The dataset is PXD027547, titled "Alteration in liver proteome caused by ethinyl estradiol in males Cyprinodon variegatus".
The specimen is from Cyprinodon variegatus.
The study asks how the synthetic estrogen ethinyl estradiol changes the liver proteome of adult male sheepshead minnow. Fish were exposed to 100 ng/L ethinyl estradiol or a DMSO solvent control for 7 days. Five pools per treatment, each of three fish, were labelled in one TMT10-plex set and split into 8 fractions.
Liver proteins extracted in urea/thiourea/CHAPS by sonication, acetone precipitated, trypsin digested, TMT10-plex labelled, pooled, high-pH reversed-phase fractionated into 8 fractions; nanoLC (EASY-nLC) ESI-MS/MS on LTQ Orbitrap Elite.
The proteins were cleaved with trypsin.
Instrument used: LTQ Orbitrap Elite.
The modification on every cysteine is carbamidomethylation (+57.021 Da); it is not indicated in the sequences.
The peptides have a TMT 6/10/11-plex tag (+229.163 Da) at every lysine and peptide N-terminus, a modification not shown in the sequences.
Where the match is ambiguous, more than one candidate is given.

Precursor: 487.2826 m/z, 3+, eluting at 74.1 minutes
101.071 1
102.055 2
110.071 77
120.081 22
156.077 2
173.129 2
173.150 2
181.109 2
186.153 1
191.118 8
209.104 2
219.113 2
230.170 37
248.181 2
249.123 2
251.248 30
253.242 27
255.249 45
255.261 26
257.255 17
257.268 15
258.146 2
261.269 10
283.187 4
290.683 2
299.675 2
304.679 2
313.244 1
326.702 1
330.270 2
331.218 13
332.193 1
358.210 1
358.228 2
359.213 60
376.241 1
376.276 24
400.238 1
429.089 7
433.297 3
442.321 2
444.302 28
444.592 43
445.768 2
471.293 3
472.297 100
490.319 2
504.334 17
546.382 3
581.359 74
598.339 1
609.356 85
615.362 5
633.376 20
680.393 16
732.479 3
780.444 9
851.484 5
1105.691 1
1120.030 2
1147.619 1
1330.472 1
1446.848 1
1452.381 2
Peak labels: y1 +K (376.276), y2 +Q (504.334), y3 +E (633.376), y4 +F (780.444), y5 +A (851.484), b1 +E (359.213), b2 +I (472.297), b3 +H (609.356), b4 +A (680.393), y3-H2O (615.362), a1 (331.218), a2 (444.302), a3 (581.359), int(HA-CO) (181.109), int(AF-CO) (191.118), int(HA) (209.104), int(AF) (219.113), imm(Q) (101.071), imm(E) (102.055), imm(H) (110.071), imm(F) (120.081), tag ion (230.170)
Putative IDs:
- EIHAFEQK (very high)
Modified residues: only the fixed ones
Monoisotopic mass: 1458.8237 Da
Precursor error: +1.6 ppm
Matched intensity: 68%
From protein: BolA-like protein 2 (A0A3Q2CNR1)
Position in protein: 40-47
Stretches of unproven order: none